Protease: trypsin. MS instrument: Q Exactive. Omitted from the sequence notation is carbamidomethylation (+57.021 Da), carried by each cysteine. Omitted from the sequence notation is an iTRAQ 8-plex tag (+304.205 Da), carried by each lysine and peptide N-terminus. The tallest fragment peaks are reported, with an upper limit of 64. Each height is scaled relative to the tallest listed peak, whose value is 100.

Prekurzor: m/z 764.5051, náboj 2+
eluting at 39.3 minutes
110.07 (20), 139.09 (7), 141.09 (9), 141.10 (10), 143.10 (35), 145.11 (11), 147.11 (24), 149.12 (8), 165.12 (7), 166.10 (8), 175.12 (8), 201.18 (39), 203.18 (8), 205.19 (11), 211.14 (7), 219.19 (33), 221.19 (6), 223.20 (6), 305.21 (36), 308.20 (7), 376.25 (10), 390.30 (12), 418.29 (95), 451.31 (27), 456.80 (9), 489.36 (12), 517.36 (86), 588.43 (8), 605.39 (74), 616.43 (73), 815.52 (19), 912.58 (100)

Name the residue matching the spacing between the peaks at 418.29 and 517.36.
A gap of 99.07 fits valine (V), residue mass 99.07.

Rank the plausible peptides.
IVVPPLPGK, probability 98%

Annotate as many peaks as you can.
mz,ion
211.14,int(PL)
305.21,cleaved tag
308.20,int(PPL)
390.30,a1
418.29,b1
451.31,y1
456.80,y6++
489.36,a2
517.36,b2
588.43,a3
605.39,y3
616.43,b3
815.52,y5
912.58,y6

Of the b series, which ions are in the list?
b1, b2 and b3.